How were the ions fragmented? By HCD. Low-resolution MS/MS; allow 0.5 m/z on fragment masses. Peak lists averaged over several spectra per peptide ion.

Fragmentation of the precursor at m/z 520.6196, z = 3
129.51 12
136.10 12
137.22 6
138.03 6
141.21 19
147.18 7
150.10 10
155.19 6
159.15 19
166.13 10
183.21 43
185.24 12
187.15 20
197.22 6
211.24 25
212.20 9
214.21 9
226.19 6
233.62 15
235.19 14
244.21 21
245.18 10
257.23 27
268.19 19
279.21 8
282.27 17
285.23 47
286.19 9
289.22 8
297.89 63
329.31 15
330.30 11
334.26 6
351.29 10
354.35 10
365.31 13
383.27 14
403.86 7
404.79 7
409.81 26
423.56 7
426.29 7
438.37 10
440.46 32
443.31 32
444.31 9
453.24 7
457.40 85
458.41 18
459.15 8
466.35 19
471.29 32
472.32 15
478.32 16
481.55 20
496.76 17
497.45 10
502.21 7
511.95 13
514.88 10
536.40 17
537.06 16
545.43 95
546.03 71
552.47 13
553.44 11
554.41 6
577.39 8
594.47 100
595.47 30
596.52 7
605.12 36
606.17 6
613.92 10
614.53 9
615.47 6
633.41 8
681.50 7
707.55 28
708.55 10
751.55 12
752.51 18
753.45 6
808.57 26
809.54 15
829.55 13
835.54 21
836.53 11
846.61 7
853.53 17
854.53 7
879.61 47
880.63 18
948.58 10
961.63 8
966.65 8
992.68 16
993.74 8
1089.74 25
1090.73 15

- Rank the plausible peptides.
  GEFHPLATLHGRPK, probability 99%

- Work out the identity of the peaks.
  147.18  y1+
244.21  y2+
457.40  y4+
594.47  y5+
297.89  y5++
707.55  y6+
354.35  y6++
808.57  y7+
404.79  y7++
879.61  y8+
440.46  y8++
992.68  y9+
1089.74  y10+
545.43  y10++
613.92  y11++
187.15  b2+
334.26  b3+
471.29  b4+
681.50  b6+
752.51  b7+
853.53  b8+
966.65  b9+
552.47  b10++
226.19  y2-H2O+
577.39  y5-NH3+
605.12  y11-H2O++
453.24  b4-H2O+
835.54  b8-H2O+
948.58  b9-H2O+
159.15  a2+
443.31  a4+
514.88  prec-H2O+++
458.41  y4+ M+1
595.47  y5+ M+1
708.55  y6+ M+1
753.45  b7+ M+1
809.54  y7+ M+1
836.53  b8-H2O+ M+1
854.53  b8+ M+1
880.63  y8+ M+1
993.74  y9+ M+1
1090.73  y10+ M+1

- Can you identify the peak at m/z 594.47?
  m/z 594.47 is labelled y5+, which refers to the last 5 residues (HGRPK), charge 1+.

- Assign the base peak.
  It is y5+ at m/z 594.47: the last 5 residues (HGRPK), charge 1+.

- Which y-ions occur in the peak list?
  y1, y2, y4, y5, y6, y7, y8, y9, y10 and y11.

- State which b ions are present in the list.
  b2, b3, b4, b6, b7, b8, b9 and b10.